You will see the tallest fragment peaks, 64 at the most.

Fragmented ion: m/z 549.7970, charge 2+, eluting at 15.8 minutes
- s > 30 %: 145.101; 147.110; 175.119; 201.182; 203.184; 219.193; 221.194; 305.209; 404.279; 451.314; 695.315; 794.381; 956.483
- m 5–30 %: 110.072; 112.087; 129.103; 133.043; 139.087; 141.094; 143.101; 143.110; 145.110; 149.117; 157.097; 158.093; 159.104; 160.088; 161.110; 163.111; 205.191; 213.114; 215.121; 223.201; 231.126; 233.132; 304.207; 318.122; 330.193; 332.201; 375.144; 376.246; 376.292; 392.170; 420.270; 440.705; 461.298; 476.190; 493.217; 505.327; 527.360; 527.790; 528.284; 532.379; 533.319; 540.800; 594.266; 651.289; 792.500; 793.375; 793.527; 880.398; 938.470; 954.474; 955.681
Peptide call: [iTRAQ8plex]-VTTTGC[Carbamidomethyl]R
Probability correct: 98%
Other contenders: none
Chemical formula: C37[13C]7H79N14[15N]O15S
Calculated monoisotopic mass: 1097.5806 Da
Intensity explained: 17%
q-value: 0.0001
Assigned peaks:
695.315 y6
404.279 b1
175.119 y1
594.266 y5
493.217 y4
375.144 y3-NH3
318.122 y2-NH3
392.170 y3
158.093 y1-NH3
505.327 b2
476.190 y4-NH3
540.800 prec-H2O^2
112.087 immonium R-NH3
133.043 immonium C(cam)

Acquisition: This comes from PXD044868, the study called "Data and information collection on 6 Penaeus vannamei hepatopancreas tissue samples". Material from Penaeus vannamei was analysed. The sample: material: hepatopancreas; treatment: white spot syndrome virus infection; time: 12 h post infection. Proteins were proteolysed with trypsin. MS used: Q Exactive HF.